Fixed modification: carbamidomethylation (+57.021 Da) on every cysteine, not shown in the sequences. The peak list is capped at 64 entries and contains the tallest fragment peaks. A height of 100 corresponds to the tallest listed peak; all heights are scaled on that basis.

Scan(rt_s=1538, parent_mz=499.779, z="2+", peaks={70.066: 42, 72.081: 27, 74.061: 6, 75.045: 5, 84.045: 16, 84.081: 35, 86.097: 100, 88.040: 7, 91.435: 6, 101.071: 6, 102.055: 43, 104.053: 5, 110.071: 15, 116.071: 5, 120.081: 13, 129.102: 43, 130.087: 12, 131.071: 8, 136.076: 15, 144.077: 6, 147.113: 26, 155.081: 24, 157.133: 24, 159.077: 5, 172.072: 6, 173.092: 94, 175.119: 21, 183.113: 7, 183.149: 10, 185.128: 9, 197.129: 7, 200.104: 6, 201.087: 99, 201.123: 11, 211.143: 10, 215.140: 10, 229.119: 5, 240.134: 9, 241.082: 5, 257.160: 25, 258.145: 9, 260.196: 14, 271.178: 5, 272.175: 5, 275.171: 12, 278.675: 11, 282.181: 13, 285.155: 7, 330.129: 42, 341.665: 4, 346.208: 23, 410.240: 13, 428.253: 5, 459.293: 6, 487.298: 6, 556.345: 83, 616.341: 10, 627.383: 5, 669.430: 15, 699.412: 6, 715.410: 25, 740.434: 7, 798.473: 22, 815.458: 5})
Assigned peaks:
70.066 imm. P
84.045 imm. E-H2O
84.081 imm. K-NH3
86.097 imm. L/I
101.071 imm. Q
102.055 imm. E
129.102 y1-H2O
130.087 y1-NH3
147.113 y1
157.133 int(LA-CO)
173.092 a2
183.149 int(LP-CO)
185.128 int(LA)
200.104 int(AQ)
201.087 b2
211.143 int(LP)
257.160 y2-H2O
258.145 y2-NH3
275.171 y2
278.675 y5++
282.181 int(PLA)
330.129 b3
346.208 y3
410.240 int(PLAQ)
459.293 y4
556.345 y5
669.430 y6
798.473 y7
Proposed peptides:
1. AEELPLAQK (confidence 99%)
PTMs: none
Chemical formula: C44H75N11O15
Theoretical neutral mass: 997.5444 Da
Explained intensity: 72%
Cleavages seen: 7 of 8
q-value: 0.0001
Protein: Cytoplasmic dynein 2 intermediate chain 1 (Dync2i1, Q8C761)
Protein's organism: Mus musculus
Neutral mass: 997.543 Da

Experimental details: Sample: Mus musculus. Sample details: strain: B16F10; material: cells; genotype: stable expression of TurboID-MFN2; extract: streptavidin pull-down of biotinylated proteins. Protein cleavage by trypsin. Spectra were acquired by HCD fragmentation; the instrument was Q Exactive.